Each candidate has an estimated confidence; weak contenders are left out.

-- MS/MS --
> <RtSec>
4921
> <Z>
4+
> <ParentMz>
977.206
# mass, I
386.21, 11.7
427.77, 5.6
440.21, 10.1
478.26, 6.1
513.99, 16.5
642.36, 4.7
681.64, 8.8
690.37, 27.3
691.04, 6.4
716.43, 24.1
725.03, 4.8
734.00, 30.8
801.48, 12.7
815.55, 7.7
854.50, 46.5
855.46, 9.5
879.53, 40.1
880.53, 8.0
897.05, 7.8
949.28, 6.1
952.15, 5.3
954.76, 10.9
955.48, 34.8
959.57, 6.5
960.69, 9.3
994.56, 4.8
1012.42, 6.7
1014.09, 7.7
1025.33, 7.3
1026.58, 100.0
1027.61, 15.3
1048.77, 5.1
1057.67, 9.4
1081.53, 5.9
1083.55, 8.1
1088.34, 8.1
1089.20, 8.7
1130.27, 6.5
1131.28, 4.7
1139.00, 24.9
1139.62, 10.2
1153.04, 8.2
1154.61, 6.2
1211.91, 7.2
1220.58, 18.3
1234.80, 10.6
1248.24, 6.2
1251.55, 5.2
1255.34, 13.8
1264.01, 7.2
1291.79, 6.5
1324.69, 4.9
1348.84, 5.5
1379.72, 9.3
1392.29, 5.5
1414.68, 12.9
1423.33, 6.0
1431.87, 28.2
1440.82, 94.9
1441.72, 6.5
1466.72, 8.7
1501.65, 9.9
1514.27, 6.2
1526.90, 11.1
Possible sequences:
1. (+229.16)-SPSSQYFPSNNYQQQQYYSPQAQTPDQQPNR (secure)
Explained intensity: 79%
What each peak is: 386.21 -> y3, 427.77 -> y7++, 478.26 -> y8++, 513.99 -> b7++, 642.36 -> y5, 690.37 -> y12++, 716.43 -> b5, 734.00 -> y13++, 801.48 -> b12++, 815.55 -> y14++, 854.50 -> y7, 855.46 -> y7 isotope, 879.53 -> b6, 880.53 -> b6 isotope, 897.05 -> y15++, 952.15 -> y16-H2O++, 955.48 -> y8, 1026.58 -> b7, 1027.61 -> b7 isotope, 1057.67 -> b16++, 1083.55 -> y9, 1089.20 -> y18++, 1139.00 -> b17++, 1153.04 -> y19++, 1154.61 -> y10, 1220.58 -> b18++, 1234.80 -> y20++, 1255.34 -> b19-H2O++, 1291.79 -> y21++, 1324.69 -> b10, 1348.84 -> y22++, 1379.72 -> y12, 1392.29 -> y23++, 1431.87 -> y24-H2O++, 1440.82 -> y24++, 1466.72 -> y13, 1514.27 -> y25++, 1526.90 -> b24++

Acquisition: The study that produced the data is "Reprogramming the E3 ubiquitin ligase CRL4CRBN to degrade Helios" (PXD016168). Biological source: Homo sapiens. Experimental condition: run type: fraction series; strain: Jurkat; material: cells; health: T-cell acute lymphoblastic leukemia cell line; time: 4 hours; tmt channels: vehicle (DMSO) x3, ALV1 1 µM, ALV2 1 µM; fraction: 8. The proteins underwent trypsin digestion. Spectra from Orbitrap Fusion Lumos, fragmentation method CID. MS2 resolution: low (0.5 m/z tolerance).